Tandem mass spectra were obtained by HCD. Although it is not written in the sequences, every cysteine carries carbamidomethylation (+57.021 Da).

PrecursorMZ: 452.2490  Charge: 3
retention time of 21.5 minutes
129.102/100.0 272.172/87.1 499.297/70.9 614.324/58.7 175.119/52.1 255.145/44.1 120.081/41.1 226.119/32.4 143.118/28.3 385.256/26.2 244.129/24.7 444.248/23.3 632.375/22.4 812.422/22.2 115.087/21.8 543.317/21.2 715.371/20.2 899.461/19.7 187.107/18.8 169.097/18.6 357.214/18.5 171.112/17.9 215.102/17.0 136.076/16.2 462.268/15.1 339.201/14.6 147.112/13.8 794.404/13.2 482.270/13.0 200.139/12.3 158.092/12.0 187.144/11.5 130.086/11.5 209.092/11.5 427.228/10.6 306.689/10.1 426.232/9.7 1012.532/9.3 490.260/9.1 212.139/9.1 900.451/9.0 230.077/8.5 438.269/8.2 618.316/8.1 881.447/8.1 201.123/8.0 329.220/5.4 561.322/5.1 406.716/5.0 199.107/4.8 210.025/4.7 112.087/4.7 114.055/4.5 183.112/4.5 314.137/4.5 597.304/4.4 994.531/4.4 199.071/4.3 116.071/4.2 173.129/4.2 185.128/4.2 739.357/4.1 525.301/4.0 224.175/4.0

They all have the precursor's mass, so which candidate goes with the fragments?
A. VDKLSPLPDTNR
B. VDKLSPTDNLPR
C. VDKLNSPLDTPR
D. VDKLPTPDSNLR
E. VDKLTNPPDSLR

B, sequence VDKLSPTDNLPR.

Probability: 0.99
What each peak is:
imm. R-NH3: 112.087
y1-NH3: 158.092
internal PT-CO: 171.112
internal LS-CO: 173.129
y1: 175.119
internal LS-H2O: 183.112
a2: 187.107
internal PT: 199.107
internal LS: 201.123
b2: 215.102
internal DN: 230.077
internal DK: 244.129
y2-NH3: 255.145
y2: 272.172
internal PTD: 314.137
internal KLS: 329.220
internal DKL: 357.214
y3: 385.256
y7++: 406.716
b4-H2O: 438.269
internal DKLS: 444.248
y4-NH3: 482.270
y4: 499.297
b5-H2O: 525.301
b5: 543.317
y5-NH3: 597.304
y5: 614.324
y6: 715.371
y7: 812.422
y8-H2O: 881.447
y8: 899.461
y9-H2O: 994.531
y9: 1012.532